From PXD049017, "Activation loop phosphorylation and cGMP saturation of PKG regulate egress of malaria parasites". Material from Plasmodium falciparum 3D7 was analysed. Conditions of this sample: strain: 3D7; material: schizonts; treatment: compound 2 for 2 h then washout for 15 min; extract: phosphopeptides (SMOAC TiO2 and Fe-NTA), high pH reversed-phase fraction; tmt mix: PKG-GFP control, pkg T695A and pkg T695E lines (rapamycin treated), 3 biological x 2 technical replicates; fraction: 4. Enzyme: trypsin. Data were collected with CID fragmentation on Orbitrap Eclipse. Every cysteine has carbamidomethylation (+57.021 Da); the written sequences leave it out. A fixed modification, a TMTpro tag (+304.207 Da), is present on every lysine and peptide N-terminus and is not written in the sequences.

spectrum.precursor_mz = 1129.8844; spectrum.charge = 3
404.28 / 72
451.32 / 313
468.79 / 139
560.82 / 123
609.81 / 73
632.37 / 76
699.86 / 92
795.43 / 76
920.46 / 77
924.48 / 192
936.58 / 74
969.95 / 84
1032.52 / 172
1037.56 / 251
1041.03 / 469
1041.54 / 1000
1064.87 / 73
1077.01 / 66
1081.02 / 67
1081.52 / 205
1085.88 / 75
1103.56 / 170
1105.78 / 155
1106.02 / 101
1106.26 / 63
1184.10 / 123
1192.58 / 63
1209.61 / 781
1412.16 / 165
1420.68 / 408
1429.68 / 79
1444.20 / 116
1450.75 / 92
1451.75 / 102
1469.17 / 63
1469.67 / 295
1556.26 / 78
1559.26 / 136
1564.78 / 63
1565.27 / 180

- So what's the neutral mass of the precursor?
  The expression (m/z − 1.00728) × 3 evaluates to 3386.631 Da.

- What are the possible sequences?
  VNNYEIGDGAINNNVYDS(ph)DRTIDK 98%

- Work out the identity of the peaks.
  b1 (404.28); y1 (451.32); y5^2 (468.79); y7-98^2 (560.82); y7^2 (609.81); b3 (632.37); y9-98^2 (699.86); b4 (795.43); y13-98^2 (920.46); b5 (924.48); y5 (936.58); b6 (1037.56); y16-98^2 (1041.03); y16-98^2+i (1041.54); y16-18^2 (1081.02); b8-17 (1192.58); b8 (1209.61); b11 (1450.75); b11+i (1451.75); b23^2 (1469.17); b12 (1564.78)

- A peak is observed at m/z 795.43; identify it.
  What appears at m/z 795.43 is b4, namely the first 4 residues (VNNY), charge 1+.

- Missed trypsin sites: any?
  No cut occurred after R20, so the count is 1.

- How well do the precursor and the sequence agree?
  m/z calculated: 1129.8832. Resulting error: +1.1 ppm.

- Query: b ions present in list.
  b1, b3, b4, b5, b6, b8, b11, b12 and b23.